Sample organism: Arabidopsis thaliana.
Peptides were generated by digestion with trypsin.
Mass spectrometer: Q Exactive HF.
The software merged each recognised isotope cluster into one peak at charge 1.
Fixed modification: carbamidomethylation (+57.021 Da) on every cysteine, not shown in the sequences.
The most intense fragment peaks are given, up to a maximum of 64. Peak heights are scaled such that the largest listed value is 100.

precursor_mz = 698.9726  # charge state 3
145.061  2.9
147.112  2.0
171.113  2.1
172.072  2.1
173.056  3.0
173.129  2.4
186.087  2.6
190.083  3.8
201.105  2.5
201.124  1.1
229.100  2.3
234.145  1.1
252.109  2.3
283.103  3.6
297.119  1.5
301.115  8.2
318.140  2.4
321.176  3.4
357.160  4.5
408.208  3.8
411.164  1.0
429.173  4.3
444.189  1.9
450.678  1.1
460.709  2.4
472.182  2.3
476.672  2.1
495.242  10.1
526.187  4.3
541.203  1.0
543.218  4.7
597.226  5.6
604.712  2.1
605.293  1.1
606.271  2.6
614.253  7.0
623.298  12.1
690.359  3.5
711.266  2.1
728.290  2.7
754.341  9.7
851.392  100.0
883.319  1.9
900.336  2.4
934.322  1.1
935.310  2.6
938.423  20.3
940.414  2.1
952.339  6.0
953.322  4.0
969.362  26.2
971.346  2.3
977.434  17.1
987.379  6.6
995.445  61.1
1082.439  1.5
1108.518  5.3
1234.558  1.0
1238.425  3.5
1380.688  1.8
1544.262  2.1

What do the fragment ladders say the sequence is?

At charge 3+, a precursor m/z of 698.9726 gives a neutral mass of 2093.896 Da.

With water plus a proton (19.018) as the starting point, the y ladder from the C-terminus reads:
y1 147.112: +128.094 = K
y2 234.145: +87.033 = S
y3 321.176: +87.031 = S
y4 408.208: +87.032 = S
y5 495.242: +87.034 = S
y6 623.298: +128.056 = Q
y7 754.341: +131.043 = M
y8 851.392: +97.051 = P
y9 938.423: +87.031 = S
y10 995.445: +57.022 = G
y11 1108.518: +113.073 = L/I
Remaining mass between the last y ion and MH+: 986.39 = an unread stretch

b ladder, read from the N-terminal end, beginning with a proton (1.007):
b2 173.056: +172.049 = possibly D + G
b3 301.115: +128.059 = Q
b4 429.173: +128.058 = Q
b5 543.218: +114.045 = N
b6 614.253: +71.035 = A
b7 728.290: +114.037 = N
b9 900.336: +172.046 = possibly D + G
b10 987.379: +87.043 = S

What the steps support is [172.049 Da]QQNAN[172.046 Da]SLGSPMQSSSSK; they leave the rest open. L = Leu or Ile.

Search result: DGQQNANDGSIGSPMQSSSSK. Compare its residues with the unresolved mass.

Gap 172.049 -> DG (172.048)
Gap 172.046 -> DG (172.048)
Its calculated mass is 2093.892 Da, and the precursor gives 2093.896.

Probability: 99%
Ions assigned:
| m/z | ion |
|---|---|
| 851.392 | y8 |
| 995.445 | y10 |
| 969.362 | b10-H2O |
| 938.423 | y9 |
| 977.434 | y10-H2O |
| 623.298 | y6 |
| 495.242 | y5 |
| 754.341 | y7 |
| 301.115 | b3 |
| 614.253 | b6 |
| 987.379 | b10 |
| 597.226 | b6-NH3 |
| 1108.518 | y11 |
| 543.218 | b5 |
| 357.160 | int. PMQ |
| 429.173 | b4 |
| 526.187 | b5-NH3 |
| 408.208 | y4 |
| 283.103 | b3-H2O |
| 321.176 | y3 |
| 173.056 | b2 |
| 145.061 | a2 |
| 728.290 | b7 |
| 606.271 | y6-NH3 |
| 186.087 | int. GQ |
| 201.105 | int. PM-CO |
| 460.709 | y9-H2O^2 |
| 173.129 | int. SI-CO |
| 900.336 | b9 |
| 229.100 | int. PM |
| 171.113 | int. IG |
| 711.266 | b7-NH3 |
| 147.112 | y1 |
| 444.189 | int. SPMQ |
| 883.319 | b9-NH3 |
| 1082.439 | b11-H2O |
| 234.145 | y2 |
| 605.293 | y6-H2O |
| 201.124 | int. SI |
| 411.164 | b4-H2O |
| 1234.558 | y13-H2O |